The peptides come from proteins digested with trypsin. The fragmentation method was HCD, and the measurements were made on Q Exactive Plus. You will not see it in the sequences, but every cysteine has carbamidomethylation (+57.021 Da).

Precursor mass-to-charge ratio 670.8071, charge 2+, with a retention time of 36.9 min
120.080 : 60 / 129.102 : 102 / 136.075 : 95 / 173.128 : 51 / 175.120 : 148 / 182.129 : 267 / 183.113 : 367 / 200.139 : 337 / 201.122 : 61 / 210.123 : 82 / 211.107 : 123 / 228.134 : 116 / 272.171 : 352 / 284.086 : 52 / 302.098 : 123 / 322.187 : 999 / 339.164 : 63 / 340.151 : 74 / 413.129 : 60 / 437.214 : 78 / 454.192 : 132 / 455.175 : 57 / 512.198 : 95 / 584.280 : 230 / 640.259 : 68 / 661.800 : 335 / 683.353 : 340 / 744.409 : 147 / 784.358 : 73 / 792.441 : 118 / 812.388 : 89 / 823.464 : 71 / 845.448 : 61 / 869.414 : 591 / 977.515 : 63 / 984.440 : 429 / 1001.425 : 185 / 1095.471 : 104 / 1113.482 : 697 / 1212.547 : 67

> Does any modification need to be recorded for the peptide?
Nope.

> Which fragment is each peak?
Imm-F = 120.080; y(1) = 175.120; a(2) = 200.139; b(2)-H2O = 210.123; b(2)-NH3 = 211.107; b(2) = 228.134; internal EDG-H2O = 284.086; internal EDG = 302.098; y(2) = 322.187; b(3)-H2O = 339.164; b(3)-NH3 = 340.151; y(3) = 437.214; b(4)-H2O = 454.192; b(4)-NH3 = 455.175; b(5)-NH3 = 512.198; y(4) = 584.280; b(6)-H2O = 640.259; precursor-H2O²⁺ = 661.800; y(5) = 683.353; y(6) = 812.388; y(7) = 869.414; y(8) = 984.440; b(9)-H2O = 1001.425; y(9)-H2O = 1095.471; y(9) = 1113.482; y(10) = 1212.547

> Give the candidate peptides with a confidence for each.
QVEDGEVFDFR - 99%

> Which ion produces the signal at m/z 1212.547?
m/z 1212.547 is labelled y(10), which refers to the last 10 residues (VEDGEVFDFR), charge 1+.